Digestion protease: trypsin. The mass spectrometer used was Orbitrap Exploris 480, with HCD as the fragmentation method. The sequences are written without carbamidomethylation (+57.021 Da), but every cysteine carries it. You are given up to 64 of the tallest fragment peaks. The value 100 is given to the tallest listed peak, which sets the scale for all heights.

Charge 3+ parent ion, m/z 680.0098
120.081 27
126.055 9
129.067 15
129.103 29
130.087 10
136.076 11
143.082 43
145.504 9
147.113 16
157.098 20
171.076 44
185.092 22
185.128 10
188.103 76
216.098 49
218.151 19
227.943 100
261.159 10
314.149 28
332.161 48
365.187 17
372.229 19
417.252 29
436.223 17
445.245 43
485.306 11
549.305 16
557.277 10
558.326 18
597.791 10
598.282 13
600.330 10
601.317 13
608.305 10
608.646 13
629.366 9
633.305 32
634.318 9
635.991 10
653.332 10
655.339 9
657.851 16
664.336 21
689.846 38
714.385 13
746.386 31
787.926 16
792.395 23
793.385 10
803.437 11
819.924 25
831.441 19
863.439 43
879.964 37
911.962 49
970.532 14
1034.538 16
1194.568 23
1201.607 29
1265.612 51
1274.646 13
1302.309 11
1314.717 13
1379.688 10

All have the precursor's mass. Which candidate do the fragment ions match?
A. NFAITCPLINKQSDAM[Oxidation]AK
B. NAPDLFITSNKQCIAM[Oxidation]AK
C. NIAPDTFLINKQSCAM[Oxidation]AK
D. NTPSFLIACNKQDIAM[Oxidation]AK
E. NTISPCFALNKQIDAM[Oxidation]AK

It's D: NTPSFLIACNKQDIAM[Oxidation]AK. Matched b and y ions per candidate: 4 for A, 8 for B, 4 for C, 18 for D and 9 for E.

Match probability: 99%
Labelled peaks: 147.113 (y1 +K); 218.151 (y2 +A); 365.187 (y3 +M[Oxidation]); 436.223 (y4 +A); 549.305 (y5 +I); 664.336 (y6 +D); 792.395 (y7 +Q); 1034.538 (y9 +NK); 1194.568 (y10 +C); 597.791 (y10^2); 1265.612 (y11 +A); 633.305 (y11^2); 689.846 (y12^2 +I); 746.386 (y13^2 +L); 819.924 (y14^2 +F); 863.439 (y15^2 +S); 911.962 (y16^2 +P); 216.098 (b2 +NT); 129.103 (y1-H2O); 130.087 (y1-NH3); 485.306 (y5-CH4SO); 970.532 (y9-CH4SO); 1201.607 (y11-CH4SO); 657.851 (y12-CH4SO^2); 714.385 (y13-CH4SO^2); 787.926 (y14-CH4SO^2); 831.441 (y15-CH4SO^2); 879.964 (y16-CH4SO^2); 793.385 (b14-NH3^2); 188.103 (a2); 157.098 (int PS-CO); 185.092 (int PS); 185.128 (int IA); 261.159 (int FL); 314.149 (int PSF-H2O); 332.161 (int PSF); 445.245 (int PSFL); 558.326 (int PSFLI); 629.366 (int PSFLIA); 120.081 (immonium F)